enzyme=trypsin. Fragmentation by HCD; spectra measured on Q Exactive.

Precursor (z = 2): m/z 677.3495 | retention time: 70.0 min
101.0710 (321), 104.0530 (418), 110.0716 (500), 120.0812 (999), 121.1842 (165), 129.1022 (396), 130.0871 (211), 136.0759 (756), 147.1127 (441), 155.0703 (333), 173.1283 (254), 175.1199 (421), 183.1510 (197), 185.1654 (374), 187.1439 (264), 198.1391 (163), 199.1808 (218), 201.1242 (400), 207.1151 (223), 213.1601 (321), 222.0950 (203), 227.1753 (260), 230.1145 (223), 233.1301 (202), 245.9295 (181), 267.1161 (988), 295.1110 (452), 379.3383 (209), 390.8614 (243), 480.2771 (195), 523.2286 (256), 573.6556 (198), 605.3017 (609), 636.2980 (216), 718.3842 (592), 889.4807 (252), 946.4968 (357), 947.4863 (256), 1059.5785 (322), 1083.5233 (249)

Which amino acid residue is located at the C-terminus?
Arginine, written R.

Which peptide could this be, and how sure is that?
#1 MYLDLLSQSQR | 99%

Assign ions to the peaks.
101.0710 -> immonium Q | 104.0530 -> immonium M | 136.0759 -> immonium Y | 175.1199 -> y1+ | 267.1161 -> a2+ | 295.1110 -> b2+ | 523.2286 -> b4+ | 605.3017 -> y5+ | 718.3842 -> y6+ | 946.4968 -> y8+ | 1059.5785 -> y9+

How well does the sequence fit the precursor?
Calculation gives m/z 677.3452, hence an error of +6.4 ppm.